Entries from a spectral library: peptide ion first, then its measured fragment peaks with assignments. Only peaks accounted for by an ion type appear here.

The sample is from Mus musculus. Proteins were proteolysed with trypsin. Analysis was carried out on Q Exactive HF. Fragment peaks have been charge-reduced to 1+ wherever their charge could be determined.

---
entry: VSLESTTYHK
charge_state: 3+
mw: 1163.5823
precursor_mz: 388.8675
productMz: [84.044, 84.081, 86.096, 102.055, 110.071, 129.102, 130.086, 136.076, 147.112, 159.112, 187.108, 266.159, 284.172, 424.202, 447.234, 489.748, 548.280, 736.359, 847.384, 865.393]
rel: [0.12, 0.45, 1.00, 0.15, 0.17, 0.31, 0.18, 0.09, 0.26, 0.09, 0.05, 0.04, 0.08, 0.03, 0.03, 0.03, 0.11, 0.10, 0.04, 0.07]
ann: ["imm. E-H2O", "imm. K-NH3", "imm. L/I", "imm. E", "imm. H", "y1-H2O", "y1-NH3", "imm. Y", "y1", "a2", "b2", "y2-H2O", "y2", "y7-H2O++", "y3", "y8++", "y4", "y6", "y7-H2O", "y7"]
Probability correct: 99%

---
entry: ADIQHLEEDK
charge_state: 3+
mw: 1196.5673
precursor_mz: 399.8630
productMz: [84.044, 84.081, 86.096, 88.039, 101.071, 102.055, 110.071, 129.102, 130.086, 147.113, 159.076, 187.071, 244.129, 245.113, 262.140, 300.156, 362.180, 373.171, 379.206, 380.194, 391.181, 440.712, 494.233, 502.214, 509.234, 520.224, 633.307, 752.351, 770.365, 881.404]
rel: [0.14, 0.51, 0.89, 0.04, 0.13, 0.07, 1.00, 0.41, 0.27, 0.35, 0.20, 0.11, 0.04, 0.04, 0.28, 0.03, 0.13, 0.08, 0.07, 0.05, 0.07, 0.11, 0.06, 0.09, 0.03, 0.13, 0.20, 0.03, 0.27, 0.17]
ann: ["imm. E-H2O", "imm. K-NH3", "imm. L/I", "imm. D", "imm. Q", "imm. E", "imm. H", "y1-H2O", "y1-NH3", "y1", "a2", "b2", "y2-H2O", "y2-NH3", "y2", "b3", "HLE-H2O internal", "y3-H2O", "IQH internal", "HLE internal", "y3", "y7-H2O++", "DIQH internal", "y4-H2O", "HLEE internal", "y4", "y5", "y6-H2O", "y6", "y7-NH3"]
Probability correct: 99%

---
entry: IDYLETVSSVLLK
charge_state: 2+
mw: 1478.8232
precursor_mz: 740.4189
productMz: [129.103, 136.076, 147.113, 201.123, 229.119, 260.197, 373.277, 392.180, 646.408, 846.521, 975.561]
rel: [0.08, 1.00, 0.16, 0.17, 0.26, 0.13, 0.09, 0.27, 0.16, 0.31, 0.31]
ann: ["y1-H2O", "imm. Y", "y1", "a2", "b2", "y2", "y3", "b3", "y6", "y8", "y9"]
Probability correct: 99%